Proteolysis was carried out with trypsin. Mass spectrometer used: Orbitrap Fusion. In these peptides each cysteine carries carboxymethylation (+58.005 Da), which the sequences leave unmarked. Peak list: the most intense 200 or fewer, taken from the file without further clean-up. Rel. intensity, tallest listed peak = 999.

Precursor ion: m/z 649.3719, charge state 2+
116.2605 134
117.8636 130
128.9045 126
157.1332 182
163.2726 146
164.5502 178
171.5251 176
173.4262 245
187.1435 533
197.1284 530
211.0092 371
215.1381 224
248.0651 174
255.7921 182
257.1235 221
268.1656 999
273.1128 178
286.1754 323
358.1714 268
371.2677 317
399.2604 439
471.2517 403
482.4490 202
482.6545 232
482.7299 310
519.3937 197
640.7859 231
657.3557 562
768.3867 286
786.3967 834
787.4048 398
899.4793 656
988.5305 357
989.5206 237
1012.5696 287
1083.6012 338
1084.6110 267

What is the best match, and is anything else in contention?
LTALIESVLTTH
How sure: 99%
Runners-up: none in contention

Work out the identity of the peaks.
257.1235 y(2)+; 358.1714 y(3)+; 471.2517 y(4)+; 657.3557 y(6)+; 786.3967 y(7)+; 899.4793 y(8)+; 1012.5696 y(9)+; 1083.6012 y(10)+; 215.1381 b(2)+; 286.1754 b(3)+; 399.2604 b(4)+; 768.3867 y(7)-H2O+; 197.1284 b(2)-H2O+; 268.1656 b(3)-H2O+; 187.1435 a(2)+; 787.4048 y(7)+ isotope; 1084.6110 y(10)+ isotope

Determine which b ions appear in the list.
b2, b3 and b4.